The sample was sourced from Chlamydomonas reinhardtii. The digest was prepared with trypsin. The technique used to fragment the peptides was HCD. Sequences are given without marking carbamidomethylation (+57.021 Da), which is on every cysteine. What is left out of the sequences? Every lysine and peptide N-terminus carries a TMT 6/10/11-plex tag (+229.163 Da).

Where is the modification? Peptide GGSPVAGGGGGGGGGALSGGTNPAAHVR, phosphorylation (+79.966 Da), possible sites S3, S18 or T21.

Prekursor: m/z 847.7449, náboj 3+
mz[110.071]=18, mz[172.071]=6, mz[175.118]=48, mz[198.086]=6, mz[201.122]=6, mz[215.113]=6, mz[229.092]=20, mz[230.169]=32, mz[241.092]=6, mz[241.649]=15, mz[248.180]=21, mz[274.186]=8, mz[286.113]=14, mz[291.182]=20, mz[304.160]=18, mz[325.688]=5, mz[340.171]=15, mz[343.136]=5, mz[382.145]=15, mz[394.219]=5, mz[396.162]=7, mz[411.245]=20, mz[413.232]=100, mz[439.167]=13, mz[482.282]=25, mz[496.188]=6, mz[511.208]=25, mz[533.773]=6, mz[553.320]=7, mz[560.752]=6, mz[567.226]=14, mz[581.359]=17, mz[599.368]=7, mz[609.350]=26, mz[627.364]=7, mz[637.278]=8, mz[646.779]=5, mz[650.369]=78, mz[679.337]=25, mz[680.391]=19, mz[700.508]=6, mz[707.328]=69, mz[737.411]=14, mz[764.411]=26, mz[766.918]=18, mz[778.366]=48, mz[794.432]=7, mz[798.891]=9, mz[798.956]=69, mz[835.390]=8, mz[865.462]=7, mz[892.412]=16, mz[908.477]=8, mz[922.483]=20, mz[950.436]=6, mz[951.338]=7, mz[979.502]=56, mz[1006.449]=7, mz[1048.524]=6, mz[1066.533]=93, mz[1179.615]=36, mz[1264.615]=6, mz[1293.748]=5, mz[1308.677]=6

Ion evidence (b5 at 707.328, b6 at 778.366 and y11 at 1066.533) fits S3, not S18. b5 at 707.328, y10 at 979.502 and y11 at 1066.533: consistent with S3, not with T21. The peptide is GGS(ph)PVAGGGGGGGGGALSGGTNPAAHVR; the site is S3.

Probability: 99%
Peak annotations: 110.071 = H immonium, 172.071 = int(GGG), 175.118 = y1, 201.122 = int(LS), 229.092 = int(GGGG), 230.169 = cleaved tag, 274.186 = y2, 325.688 = y6^2+, 394.219 = y3-17, 411.245 = y3, 413.232 = b3-98, 482.282 = y4, 511.208 = b3, 533.773 = y11^2+, 553.320 = y5, 609.350 = b5-98, 650.369 = y6, 679.337 = a5, 680.391 = b6-98, 707.328 = b5, 737.411 = b7-98, 764.411 = y7, 778.366 = b6, 794.432 = b8-98, 835.390 = b7, 865.462 = y8, 892.412 = b8, 908.477 = b10-98, 922.483 = y9, 979.502 = y10, 1006.449 = b10, 1048.524 = y11-18, 1066.533 = y11, 1179.615 = y12, 1264.615 = b16-98